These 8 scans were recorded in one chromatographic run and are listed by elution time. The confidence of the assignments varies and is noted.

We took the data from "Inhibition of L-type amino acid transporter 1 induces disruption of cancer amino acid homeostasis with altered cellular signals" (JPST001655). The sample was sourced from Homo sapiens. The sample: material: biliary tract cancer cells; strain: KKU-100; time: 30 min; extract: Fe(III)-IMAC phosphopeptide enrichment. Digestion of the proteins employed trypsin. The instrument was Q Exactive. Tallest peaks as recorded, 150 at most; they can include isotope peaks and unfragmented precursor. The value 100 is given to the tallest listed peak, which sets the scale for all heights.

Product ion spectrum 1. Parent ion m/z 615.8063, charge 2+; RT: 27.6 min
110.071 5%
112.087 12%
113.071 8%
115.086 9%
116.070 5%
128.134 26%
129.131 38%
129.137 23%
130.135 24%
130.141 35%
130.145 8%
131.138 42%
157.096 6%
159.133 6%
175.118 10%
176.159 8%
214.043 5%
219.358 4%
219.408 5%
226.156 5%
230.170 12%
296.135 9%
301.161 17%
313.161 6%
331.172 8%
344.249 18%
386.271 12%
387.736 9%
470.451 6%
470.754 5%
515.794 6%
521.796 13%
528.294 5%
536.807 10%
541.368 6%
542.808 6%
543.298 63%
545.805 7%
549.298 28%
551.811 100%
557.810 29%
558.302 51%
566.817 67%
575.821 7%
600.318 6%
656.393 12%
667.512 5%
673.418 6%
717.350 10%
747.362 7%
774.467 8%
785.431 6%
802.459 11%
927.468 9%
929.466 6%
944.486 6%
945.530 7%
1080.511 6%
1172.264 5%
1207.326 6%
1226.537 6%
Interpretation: [TMT6plex]-RSISES[Phospho]SR 0.50; or [TMT6plex]-RSISESS[Phospho]R 0.45
The site of the modification is ambiguous.
Assignments for the leading candidate: 112.087 (imm. R-NH3), 128.134 (reporter ion), 129.131 (reporter ion), 129.137 (reporter ion), 130.135 (reporter ion), 130.141 (reporter ion), 130.145 (reporter ion), 131.138 (reporter ion), 175.118 (y1), 230.170 (whole tag), 331.172 (y3-H3PO4), 386.271 (b1), 566.817 (precursor-H3PO4(2+)), 656.393 (b4-NH3), 673.418 (b4), 747.362 (y7-H3PO4), 774.467 (a5), 785.431 (b5-NH3), 802.459 (b5)

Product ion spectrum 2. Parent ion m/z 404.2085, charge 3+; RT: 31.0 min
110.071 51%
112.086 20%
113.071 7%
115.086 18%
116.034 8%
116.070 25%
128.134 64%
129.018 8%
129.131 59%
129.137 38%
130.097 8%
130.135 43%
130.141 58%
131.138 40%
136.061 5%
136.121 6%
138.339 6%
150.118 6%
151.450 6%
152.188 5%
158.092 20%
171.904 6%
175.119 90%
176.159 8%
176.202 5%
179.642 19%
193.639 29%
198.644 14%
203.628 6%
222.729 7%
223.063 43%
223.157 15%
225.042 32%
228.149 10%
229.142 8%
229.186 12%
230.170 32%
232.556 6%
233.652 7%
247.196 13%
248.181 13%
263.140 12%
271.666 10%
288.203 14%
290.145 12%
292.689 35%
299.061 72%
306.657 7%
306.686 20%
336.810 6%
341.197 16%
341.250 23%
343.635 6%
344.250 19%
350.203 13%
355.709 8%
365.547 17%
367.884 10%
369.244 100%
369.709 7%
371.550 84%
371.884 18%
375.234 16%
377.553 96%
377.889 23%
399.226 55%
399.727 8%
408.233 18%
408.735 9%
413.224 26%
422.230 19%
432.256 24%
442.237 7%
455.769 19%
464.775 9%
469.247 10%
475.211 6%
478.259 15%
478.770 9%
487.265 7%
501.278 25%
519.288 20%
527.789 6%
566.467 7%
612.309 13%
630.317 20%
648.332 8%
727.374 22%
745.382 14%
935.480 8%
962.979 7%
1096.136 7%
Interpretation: [TMT6plex]-RPES[Phospho]GSIR 0.99
Elemental formula: C44[13C]4H85N15[15N]O18P
Assignments: 112.086 (imm. R-NH3), 128.134 (reporter ion), 129.131 (reporter ion), 129.137 (reporter ion), 130.135 (reporter ion), 130.141 (reporter ion), 131.138 (reporter ion), 158.092 (y1-NH3), 175.119 (y1), 193.639 (b1(2+)), 230.170 (whole tag), 233.652 (b2-NH3(2+)), 288.203 (y2), 306.686 (b3(2+)), 341.197 (b4-H3PO4(2+)), 369.709 (b5-H3PO4(2+)), 371.550 (precursor-H3PO4(3+)), 371.884 (precursor-H3PO4(3+)+i), 375.234 (y3), 413.224 (b6-H3PO4(2+)), 432.256 (y4), 501.278 (y5-H3PO4), 630.317 (y6-H3PO4), 727.374 (y7-H3PO4)

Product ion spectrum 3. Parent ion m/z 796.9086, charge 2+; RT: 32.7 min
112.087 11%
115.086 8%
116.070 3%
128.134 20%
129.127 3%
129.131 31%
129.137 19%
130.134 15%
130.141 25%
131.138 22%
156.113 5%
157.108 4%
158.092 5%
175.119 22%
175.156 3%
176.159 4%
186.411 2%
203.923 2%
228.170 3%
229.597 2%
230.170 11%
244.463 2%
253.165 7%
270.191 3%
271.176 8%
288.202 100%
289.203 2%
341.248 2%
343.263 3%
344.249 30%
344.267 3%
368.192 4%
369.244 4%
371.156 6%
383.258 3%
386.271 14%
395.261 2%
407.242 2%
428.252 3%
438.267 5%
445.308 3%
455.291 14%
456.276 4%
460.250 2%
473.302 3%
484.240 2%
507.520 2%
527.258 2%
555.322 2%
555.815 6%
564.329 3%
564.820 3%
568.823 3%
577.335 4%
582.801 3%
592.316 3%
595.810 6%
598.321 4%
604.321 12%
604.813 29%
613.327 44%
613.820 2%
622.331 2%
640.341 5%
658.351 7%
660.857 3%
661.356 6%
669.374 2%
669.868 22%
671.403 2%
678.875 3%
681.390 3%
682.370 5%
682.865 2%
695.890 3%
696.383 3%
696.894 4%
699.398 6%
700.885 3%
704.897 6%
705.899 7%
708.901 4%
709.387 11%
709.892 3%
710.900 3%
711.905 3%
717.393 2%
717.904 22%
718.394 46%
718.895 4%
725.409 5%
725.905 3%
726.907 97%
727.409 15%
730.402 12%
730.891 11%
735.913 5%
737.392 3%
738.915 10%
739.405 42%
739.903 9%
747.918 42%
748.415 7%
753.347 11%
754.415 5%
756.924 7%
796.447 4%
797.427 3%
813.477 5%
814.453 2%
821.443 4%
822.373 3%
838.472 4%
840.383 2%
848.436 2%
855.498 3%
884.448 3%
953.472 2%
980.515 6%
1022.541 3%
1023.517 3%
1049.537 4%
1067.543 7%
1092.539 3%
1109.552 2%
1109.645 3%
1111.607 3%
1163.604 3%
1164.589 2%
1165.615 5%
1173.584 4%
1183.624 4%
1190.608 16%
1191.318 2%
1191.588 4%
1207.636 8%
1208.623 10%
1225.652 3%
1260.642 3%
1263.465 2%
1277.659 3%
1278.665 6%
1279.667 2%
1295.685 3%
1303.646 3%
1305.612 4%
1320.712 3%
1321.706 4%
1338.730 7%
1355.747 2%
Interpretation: [TMT6plex]-RSPERPT[Phospho]GDLR 0.99
Elemental formula: C60[13C]4H111N21[15N]O23P
Assignments: 112.087 (imm. R-NH3), 128.134 (reporter ion), 129.127 (reporter ion), 129.131 (reporter ion), 129.137 (reporter ion), 130.134 (reporter ion), 130.141 (reporter ion), 131.138 (reporter ion), 157.108 (y1-H2O), 158.092 (y1-NH3), 175.119 (y1), 230.170 (whole tag), 270.191 (y2-H2O), 271.176 (y2-NH3), 288.202 (y2), 289.203 (y2+i), 386.271 (b1), 428.252 (b5(2+)), 445.308 (a2), 455.291 (b2-H2O), 456.276 (b2-NH3), 460.250 (y4), 473.302 (b2), 604.321 (b9-H3PO4(2+)), 640.341 (y6-H3PO4), 660.857 (b10-H3PO4(2+)), 671.403 (a4), 681.390 (b4-H2O), 682.370 (b4-NH3), 699.398 (b4), 747.918 (precursor-H3PO4(2+)), 748.415 (precursor-H3PO4(2+)+i), 838.472 (b5-NH3), 855.498 (b5), 1022.541 (y9-H3PO4), 1207.636 (b9-H3PO4), 1305.612 (b9), 1320.712 (b10-H3PO4), 1321.706 (b10-H3PO4+i)

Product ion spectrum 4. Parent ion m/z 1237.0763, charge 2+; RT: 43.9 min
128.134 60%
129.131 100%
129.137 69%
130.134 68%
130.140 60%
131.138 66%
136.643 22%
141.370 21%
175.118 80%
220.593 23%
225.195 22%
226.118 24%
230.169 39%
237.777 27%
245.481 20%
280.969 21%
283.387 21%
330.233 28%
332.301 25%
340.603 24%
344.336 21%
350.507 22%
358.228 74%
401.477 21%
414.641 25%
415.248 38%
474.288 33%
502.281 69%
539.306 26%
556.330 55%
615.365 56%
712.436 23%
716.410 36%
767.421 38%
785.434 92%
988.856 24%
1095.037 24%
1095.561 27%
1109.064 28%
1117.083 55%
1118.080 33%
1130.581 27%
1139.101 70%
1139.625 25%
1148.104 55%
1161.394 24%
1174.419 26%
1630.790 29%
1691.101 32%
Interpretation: [TMT6plex]-QGSITS[Phospho]PQANEQSVT[Phospho]PQRR 0.70; or [TMT6plex]-QGSITS[Phospho]PQANEQS[Phospho]VTPQRR 0.10; or [TMT6plex]-QGSITSPQANEQS[Phospho]VT[Phospho]PQRR 0.10
The site of the modification is ambiguous.
Assignments for the leading candidate: 128.134 (reporter ion), 129.131 (reporter ion), 129.137 (reporter ion), 130.134 (reporter ion), 130.140 (reporter ion), 131.138 (reporter ion), 175.118 (y1), 226.118 (int(PQ)), 230.169 (whole tag), 330.233 (a1), 358.228 (b1), 415.248 (b2), 474.288 (a3), 502.281 (b3), 539.306 (y4-NH3), 556.330 (y4), 615.365 (b4), 716.410 (b5), 785.434 (b6-H3PO4)

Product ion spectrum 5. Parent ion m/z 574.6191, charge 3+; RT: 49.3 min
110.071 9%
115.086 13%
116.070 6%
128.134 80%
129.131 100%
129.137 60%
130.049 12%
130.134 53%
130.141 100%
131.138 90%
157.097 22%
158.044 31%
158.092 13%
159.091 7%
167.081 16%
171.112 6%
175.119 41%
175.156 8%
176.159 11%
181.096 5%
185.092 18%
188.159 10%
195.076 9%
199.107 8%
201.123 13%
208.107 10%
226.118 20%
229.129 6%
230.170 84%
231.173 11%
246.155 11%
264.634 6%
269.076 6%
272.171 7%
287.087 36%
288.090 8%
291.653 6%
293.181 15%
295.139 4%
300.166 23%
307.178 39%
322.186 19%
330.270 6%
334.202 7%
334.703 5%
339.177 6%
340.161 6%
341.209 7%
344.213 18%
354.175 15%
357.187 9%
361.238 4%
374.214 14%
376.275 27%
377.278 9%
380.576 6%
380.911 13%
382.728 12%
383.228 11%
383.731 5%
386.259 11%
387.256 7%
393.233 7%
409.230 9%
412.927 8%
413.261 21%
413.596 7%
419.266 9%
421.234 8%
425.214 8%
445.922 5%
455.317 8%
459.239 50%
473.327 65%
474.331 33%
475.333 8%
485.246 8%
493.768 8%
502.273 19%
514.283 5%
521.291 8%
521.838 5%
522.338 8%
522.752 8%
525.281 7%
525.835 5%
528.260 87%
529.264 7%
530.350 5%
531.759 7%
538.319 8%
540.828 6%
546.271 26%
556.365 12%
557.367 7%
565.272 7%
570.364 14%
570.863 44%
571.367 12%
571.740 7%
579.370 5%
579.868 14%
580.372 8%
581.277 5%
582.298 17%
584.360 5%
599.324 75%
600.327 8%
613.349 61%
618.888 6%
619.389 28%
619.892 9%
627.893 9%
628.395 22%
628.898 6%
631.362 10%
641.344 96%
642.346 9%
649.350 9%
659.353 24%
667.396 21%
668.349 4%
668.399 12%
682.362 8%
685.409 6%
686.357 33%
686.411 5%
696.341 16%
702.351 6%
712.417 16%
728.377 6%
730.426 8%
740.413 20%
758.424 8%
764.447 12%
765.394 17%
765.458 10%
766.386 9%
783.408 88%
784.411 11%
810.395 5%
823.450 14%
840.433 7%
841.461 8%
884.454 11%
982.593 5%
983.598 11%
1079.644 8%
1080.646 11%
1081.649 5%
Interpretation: [TMT6plex]-NDSLVT[Phospho]PSPQQAR 0.95
Elemental formula: C66[13C]4H118N20[15N]O27P
Assignments: 128.134 (reporter ion), 129.131 (reporter ion), 129.137 (reporter ion), 130.134 (reporter ion), 130.141 (reporter ion), 131.138 (reporter ion), 158.092 (y1-NH3), 175.119 (y1), 229.129 (y2-NH3), 230.170 (whole tag), 231.173 (whole tag+i), 246.155 (y2), 291.653 (y5-NH3(2+)), 300.166 (y5(2+)), 344.213 (b1), 354.175 (int(PQQ)), 357.187 (y3-NH3), 374.214 (y3), 425.214 (int(PQQA)), 459.239 (b2), 485.246 (y4-NH3), 502.273 (y4), 528.260 (b3-H2O), 529.264 (b3-H2O+i), 546.271 (b3), 582.298 (y5-NH3), 599.324 (y5), 600.327 (y5+i), 631.362 (a4), 641.344 (b4-H2O), 642.346 (b4-H2O+i), 659.353 (b4), 668.349 (y6-H2O), 686.357 (y6), 730.426 (a5), 740.413 (b5-H2O), 758.424 (b5), 765.394 (y7-H2O), 766.386 (y7-NH3), 783.408 (y7), 784.411 (y7+i), 841.461 (b6-H3PO4)

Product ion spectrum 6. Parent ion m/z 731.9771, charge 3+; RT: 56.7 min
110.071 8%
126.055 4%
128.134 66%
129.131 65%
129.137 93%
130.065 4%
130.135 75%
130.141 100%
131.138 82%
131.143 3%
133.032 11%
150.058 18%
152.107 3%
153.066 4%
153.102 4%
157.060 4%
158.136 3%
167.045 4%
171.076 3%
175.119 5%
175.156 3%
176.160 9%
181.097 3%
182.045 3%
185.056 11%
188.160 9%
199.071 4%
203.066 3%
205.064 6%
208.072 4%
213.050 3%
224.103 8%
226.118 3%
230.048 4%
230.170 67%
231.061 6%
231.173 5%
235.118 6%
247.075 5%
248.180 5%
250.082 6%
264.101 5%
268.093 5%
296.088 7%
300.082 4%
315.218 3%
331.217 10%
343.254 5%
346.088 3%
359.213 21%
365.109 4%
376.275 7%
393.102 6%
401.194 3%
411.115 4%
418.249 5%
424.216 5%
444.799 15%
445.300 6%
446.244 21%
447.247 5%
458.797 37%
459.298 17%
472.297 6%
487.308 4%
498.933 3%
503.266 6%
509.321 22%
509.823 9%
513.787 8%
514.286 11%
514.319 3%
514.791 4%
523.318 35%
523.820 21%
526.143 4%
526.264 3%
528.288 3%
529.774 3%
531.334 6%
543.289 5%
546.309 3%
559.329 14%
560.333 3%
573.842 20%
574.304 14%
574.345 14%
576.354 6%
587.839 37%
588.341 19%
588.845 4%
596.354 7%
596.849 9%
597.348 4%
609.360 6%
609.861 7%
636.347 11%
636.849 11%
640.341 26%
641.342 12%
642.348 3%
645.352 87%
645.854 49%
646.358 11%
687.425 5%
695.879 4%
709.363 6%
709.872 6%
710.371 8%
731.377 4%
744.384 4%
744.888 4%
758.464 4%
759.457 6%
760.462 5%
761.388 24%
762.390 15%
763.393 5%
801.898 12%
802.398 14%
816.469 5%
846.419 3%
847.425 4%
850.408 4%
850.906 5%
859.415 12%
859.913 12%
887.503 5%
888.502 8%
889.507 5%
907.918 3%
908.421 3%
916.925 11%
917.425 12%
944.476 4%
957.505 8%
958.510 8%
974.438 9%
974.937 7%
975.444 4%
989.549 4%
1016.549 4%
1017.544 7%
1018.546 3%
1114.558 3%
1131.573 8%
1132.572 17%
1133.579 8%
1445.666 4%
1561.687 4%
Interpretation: [TMT6plex]-ESLK[TMT6plex]EEDES[Phospho]DDDNM 0.99
Elemental formula: C79[13C]8H139N18[15N]2O41PS
Assignments: 128.134 (reporter ion), 129.131 (reporter ion), 129.137 (reporter ion), 130.135 (reporter ion), 130.141 (reporter ion), 131.138 (reporter ion), 131.143 (reporter ion), 150.058 (y1), 230.170 (whole tag), 231.173 (whole tag+i), 247.075 (y2-NH3), 264.101 (y2), 331.217 (a1), 346.088 (int(DDD)), 359.213 (b1), 418.249 (a2), 446.244 (b2), 447.247 (b2+i), 458.797 (b4(2+)), 459.298 (b4(2+)+i), 523.318 (b5(2+)), 523.820 (b5(2+)+i), 531.334 (a3), 559.329 (b3), 560.333 (b3+i), 587.839 (b6(2+)), 588.341 (b6(2+)+i), 588.845 (b6(2+)+2i), 636.347 (b7-H2O(2+)), 636.849 (b7-H2O(2+)+i), 645.352 (b7(2+)), 645.854 (b7(2+)+i), 646.358 (b7(2+)+2i), 687.425 (int(SLK[TMT6plex]E)), 709.872 (b8(2+)), 710.371 (b8(2+)+i), 731.377 (int(K[TMT6plex]EED)), 744.384 (b9-H3PO4(2+)), 744.888 (b9-H3PO4(2+)+i), 801.898 (b10-H3PO4(2+)), 802.398 (b10-H3PO4(2+)+i), 859.415 (b11-H3PO4(2+)), 859.913 (b11-H3PO4(2+)+i), 916.925 (b12-H3PO4(2+)), 917.425 (b12-H3PO4(2+)+i)

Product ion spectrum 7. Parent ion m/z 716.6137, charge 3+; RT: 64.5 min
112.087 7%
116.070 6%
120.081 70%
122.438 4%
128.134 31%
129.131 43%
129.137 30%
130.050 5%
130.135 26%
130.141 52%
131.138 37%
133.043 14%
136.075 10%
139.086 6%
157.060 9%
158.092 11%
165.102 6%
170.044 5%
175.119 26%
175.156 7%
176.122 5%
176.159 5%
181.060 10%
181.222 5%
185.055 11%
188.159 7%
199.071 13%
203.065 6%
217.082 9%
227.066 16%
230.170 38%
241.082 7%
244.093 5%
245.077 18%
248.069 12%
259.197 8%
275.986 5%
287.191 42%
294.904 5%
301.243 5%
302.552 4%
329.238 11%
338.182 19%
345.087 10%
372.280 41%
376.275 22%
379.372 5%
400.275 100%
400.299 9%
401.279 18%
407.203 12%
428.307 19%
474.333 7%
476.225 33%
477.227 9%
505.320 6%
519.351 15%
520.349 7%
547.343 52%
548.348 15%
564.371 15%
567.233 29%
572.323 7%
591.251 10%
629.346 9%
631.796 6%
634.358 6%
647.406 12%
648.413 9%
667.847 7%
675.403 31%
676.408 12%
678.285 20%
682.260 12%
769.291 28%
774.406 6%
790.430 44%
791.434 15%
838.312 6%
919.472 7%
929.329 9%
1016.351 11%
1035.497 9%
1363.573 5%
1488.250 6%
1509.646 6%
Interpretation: [TMT6plex]-GLFQDEDSC[Carbamidomethyl]SDC[Carbamidomethyl]S[Phospho]YR 0.99
Elemental formula: C81[13C]4H128N22[15N]O36PS2
Assignments: 112.087 (imm. R-NH3), 120.081 (imm. F), 128.134 (reporter ion), 129.131 (reporter ion), 129.137 (reporter ion), 130.135 (reporter ion), 130.141 (reporter ion), 131.138 (reporter ion), 133.043 (imm. C(cam)), 136.075 (imm. Y), 158.092 (y1-NH3), 175.119 (y1), 176.122 (y1+i), 185.055 (int(DS-H2O)), 203.065 (int(DS)), 217.082 (int(DE-CO)), 227.066 (int(DE-H2O)), 230.170 (whole tag), 244.093 (int(QD)), 245.077 (int(DE)), 248.069 (int(SC[Carbamidomethyl])), 259.197 (a1), 287.191 (b1), 338.182 (y2), 372.280 (a2), 400.275 (b2), 401.279 (b2+i), 407.203 (y3-H3PO4), 519.351 (a3), 520.349 (a3+i), 547.343 (b3), 548.348 (b3+i), 567.233 (y4-H3PO4), 647.406 (a4), 648.413 (a4+i), 675.403 (b4), 676.408 (b4+i), 682.260 (y5-H3PO4), 769.291 (y6-H3PO4), 790.430 (b5), 791.434 (b5+i), 919.472 (b6), 929.329 (y7-H3PO4), 1016.351 (y8-H3PO4)

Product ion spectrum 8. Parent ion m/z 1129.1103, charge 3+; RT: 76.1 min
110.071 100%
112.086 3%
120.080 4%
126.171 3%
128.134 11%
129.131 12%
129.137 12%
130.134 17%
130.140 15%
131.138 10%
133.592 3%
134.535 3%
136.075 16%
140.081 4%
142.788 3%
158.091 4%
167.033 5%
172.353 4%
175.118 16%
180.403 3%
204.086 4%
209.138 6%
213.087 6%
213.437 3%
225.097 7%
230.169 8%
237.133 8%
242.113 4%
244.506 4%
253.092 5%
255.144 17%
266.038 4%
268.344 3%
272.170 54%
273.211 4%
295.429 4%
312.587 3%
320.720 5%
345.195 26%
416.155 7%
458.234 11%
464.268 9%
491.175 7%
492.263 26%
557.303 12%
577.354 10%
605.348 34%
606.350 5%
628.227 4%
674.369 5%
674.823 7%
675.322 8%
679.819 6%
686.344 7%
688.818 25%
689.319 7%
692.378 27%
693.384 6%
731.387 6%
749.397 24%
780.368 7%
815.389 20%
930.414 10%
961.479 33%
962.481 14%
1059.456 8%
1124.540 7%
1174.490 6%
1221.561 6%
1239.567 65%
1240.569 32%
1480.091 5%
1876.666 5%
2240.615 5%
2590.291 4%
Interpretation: [TMT6plex]-DFLSGPDYDHVTGS[Phospho]DS[Phospho]EDEDEEVGEPR 0.40; or [TMT6plex]-DFLSGPDYDHVT[Phospho]GSDS[Phospho]EDEDEEVGEPR 0.30; or [TMT6plex]-DFLSGPDYDHVT[Phospho]GS[Phospho]DSEDEDEEVGEPR 0.25
The site of the modification is ambiguous.
Assignments for the leading candidate: 110.071 (imm. H), 112.086 (imm. R-NH3), 120.080 (imm. F), 128.134 (reporter ion), 129.131 (reporter ion), 129.137 (reporter ion), 130.134 (reporter ion), 130.140 (reporter ion), 131.138 (reporter ion), 136.075 (imm. Y), 158.091 (y1-NH3), 175.118 (y1), 209.138 (int(HV-CO)), 213.087 (int(PD)), 225.097 (int(DH-CO)), 230.169 (whole tag), 237.133 (int(HV)), 242.113 (int(SGP)), 253.092 (int(DH)), 255.144 (y2-NH3), 272.170 (y2), 345.195 (b1), 416.155 (int(YDH)), 458.234 (y4), 464.268 (a2), 491.175 (int(PDYD)), 492.263 (b2), 557.303 (y5), 577.354 (a3), 605.348 (b3), 606.350 (b3+i), 674.369 (b4-H2O), 686.344 (y6), 688.818 (b10(2+)), 689.319 (b10(2+)+i), 692.378 (b4), 693.384 (b4+i), 731.387 (b5-H2O), 749.397 (b5), 815.389 (y7), 930.414 (y8), 961.479 (b7), 962.481 (b7+i), 1059.456 (y9), 1124.540 (b8), 1174.490 (y10), 1221.561 (b9-H2O), 1239.567 (b9), 1240.569 (b9+i)